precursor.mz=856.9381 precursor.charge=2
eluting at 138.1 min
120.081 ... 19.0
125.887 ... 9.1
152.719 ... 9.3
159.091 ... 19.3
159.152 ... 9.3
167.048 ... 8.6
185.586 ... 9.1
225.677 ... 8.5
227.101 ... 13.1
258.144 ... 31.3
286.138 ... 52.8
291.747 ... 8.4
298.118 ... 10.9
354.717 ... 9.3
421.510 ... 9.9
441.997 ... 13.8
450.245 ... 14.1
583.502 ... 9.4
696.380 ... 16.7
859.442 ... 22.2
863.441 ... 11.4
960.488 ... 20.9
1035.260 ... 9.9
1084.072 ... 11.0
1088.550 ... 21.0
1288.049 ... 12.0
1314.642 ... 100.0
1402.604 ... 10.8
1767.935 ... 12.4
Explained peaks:
* 120.081 = immonium F
* 227.101 = int PE
* 258.144 = a3
* 286.138 = b3
* 450.245 = y4
* 696.380 = y6
* 859.442 = y7
* 960.488 = y8
* 1088.550 = y9
* 1314.642 = y11
Best candidate: DGLLPEQTYFVGFAR
Probability correct: 99%
PTMs: none; Calculated mass: 1711.8570 Da; Precursor error: +2.7 ppm; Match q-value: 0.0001; Protein match: Glucose-6-phosphate 1-dehydrogenase (G6PD, A0A671W2T6); Protein's organism: Sparus aurata; Residues the ladder does not order: D1-L3, P5-E6, F10-V11, G12-R15

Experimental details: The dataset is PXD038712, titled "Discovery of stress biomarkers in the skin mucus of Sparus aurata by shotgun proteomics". Sample organism: Sparus aurata. Sample conditions: material: skin mucus; treatment: hypoxia. Proteins were subjected to digestion with trypsin. Instrument | Q Exactive.